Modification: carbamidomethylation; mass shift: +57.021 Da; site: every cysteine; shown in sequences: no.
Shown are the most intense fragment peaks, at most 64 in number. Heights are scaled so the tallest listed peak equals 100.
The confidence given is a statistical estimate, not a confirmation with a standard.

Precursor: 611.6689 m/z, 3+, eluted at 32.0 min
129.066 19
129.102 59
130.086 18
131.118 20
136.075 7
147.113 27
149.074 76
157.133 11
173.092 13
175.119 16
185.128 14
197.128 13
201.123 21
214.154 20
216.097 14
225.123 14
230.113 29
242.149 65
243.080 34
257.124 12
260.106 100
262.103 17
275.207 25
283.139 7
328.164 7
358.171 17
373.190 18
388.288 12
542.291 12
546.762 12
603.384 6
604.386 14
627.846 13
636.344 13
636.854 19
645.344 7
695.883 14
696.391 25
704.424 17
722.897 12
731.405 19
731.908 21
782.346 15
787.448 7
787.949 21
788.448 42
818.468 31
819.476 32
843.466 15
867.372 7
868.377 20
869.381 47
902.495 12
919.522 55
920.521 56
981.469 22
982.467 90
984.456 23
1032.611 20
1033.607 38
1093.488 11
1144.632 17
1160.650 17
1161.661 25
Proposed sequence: MQLATQQLTNTSQLKK [99%]
PTMs: none
Molecular formula: C77H137N23O26S
Precursor error: +1.2 ppm
Intensity explained: 38%
Backbone bonds with an ion: 11 of 15
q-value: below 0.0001
Protein: Large ribosomal subunit protein uL29 (rpmC, A0A081V0X8)
Neutral mass: 1831.985 Da
Matched peaks: y1-H2O (129.10), y1-NH3 (130.09), y1 (147.11), b2-NH3 (243.08), b2 (260.11), y2 (275.21), TQQ internal (358.17), b3 (373.19), y3 (388.29), y5 (603.38), y11-NH3++ (636.34), y6 (704.42), y14++ (787.45), y7 (818.47), y7 isotope (819.48), y8-NH3 (902.50), y8 (919.52), y8 isotope (920.52), y9 (1032.61), y10 (1160.65)

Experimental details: Species of origin: Burkholderia sp. H5.7(2011). The sample was digested using trypsin. Instrument of acquisition: Q Exactive.